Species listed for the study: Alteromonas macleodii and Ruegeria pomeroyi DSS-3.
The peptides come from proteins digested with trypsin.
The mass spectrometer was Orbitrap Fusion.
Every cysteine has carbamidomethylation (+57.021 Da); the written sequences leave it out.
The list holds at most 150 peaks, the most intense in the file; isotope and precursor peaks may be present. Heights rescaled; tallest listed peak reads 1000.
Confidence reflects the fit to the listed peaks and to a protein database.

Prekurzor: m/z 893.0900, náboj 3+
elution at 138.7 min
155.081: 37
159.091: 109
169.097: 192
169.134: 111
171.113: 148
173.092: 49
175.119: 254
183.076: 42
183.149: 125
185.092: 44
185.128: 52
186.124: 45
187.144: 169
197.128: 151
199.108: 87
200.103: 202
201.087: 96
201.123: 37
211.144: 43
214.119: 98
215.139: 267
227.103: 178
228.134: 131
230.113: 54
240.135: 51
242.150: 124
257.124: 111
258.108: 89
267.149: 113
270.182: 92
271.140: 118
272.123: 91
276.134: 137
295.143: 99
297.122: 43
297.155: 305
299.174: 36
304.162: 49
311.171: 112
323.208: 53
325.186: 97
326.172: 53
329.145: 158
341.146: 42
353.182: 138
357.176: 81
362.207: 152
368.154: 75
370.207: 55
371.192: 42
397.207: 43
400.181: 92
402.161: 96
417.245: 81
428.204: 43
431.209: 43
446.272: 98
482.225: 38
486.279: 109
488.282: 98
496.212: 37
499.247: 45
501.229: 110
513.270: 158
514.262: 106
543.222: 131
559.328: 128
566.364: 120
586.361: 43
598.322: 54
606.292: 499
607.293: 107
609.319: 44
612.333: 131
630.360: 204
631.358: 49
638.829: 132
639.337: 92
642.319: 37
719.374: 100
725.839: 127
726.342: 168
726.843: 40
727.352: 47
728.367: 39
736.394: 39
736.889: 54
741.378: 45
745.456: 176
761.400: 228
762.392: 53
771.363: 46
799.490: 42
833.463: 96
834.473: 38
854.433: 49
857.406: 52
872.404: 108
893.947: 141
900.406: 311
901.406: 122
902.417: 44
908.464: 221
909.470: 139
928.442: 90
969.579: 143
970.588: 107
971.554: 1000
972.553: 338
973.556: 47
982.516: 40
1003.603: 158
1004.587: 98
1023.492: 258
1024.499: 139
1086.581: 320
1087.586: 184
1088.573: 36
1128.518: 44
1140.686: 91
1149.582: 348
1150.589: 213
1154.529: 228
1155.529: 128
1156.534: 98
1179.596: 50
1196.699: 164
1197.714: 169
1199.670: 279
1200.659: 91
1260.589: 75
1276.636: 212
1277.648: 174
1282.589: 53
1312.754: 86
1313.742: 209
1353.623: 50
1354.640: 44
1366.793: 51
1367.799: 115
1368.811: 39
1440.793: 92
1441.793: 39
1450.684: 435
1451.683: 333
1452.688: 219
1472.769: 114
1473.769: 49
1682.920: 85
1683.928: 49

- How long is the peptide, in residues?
  Residues: 26.

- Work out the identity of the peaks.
  y1 +R at 175.119, y2 +E at 304.162, y3 +L at 417.245, y4 +A at 488.282, y6 +AA at 630.360, y7 +M at 761.400, y8 +F at 908.464, y9 +D at 1023.492, y10 +M at 1154.529, y11 +Q at 1282.589, y12 +A at 1353.623, y13 +P at 1450.684, y13 2+ at 725.839, b5 at 402.161, b6 +V at 501.229, b9 +QEV at 857.406, b10 +A at 928.442, b12 +AE at 1128.518, y6 iso1 at 631.358, y13 2+ iso1 at 726.342, y13 2+ iso2 at 726.843, y13 2+ iso3 at 727.352, y8 iso1 at 909.470, y9 iso1 at 1024.499, y10 iso1 at 1155.529, y10 iso2 at 1156.534, y13 iso1 at 1451.683, y13 iso2 at 1452.688

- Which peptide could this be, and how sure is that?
  GDSAAVQEVAAEVPAQMDFMAAALER - 99%

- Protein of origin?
  Peptidase, M23/M37 family (SPO2230, Q5LR99, Ruegeria pomeroyi), residues 219 to 244.

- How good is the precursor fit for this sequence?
  Expected m/z 893.0914; deviation -1.6 ppm.

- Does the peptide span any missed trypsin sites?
  No site was missed.

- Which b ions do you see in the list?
  b5, b6, b9, b10 and b12.